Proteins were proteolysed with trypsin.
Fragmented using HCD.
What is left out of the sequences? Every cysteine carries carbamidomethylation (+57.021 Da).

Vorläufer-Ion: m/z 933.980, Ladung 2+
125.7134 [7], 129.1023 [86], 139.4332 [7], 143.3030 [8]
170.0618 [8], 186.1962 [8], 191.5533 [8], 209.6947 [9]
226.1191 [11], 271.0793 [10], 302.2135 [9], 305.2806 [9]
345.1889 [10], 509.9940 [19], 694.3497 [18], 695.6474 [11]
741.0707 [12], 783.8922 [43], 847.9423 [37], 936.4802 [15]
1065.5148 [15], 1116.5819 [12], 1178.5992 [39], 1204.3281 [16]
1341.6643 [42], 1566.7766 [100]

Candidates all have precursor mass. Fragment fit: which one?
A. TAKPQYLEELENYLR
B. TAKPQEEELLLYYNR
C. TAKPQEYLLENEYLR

A, sequence TAKPQYLEELENYLR.

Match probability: 99%
Identified fragments: 1566.7766 -> y12, 783.8922 -> y12²⁺, 1341.6643 -> y10, 1178.5992 -> y9, 847.9423 -> y13²⁺, 694.3497 -> y5, 936.4802 -> y7, 1065.5148 -> y8, 226.1191 -> internal PQ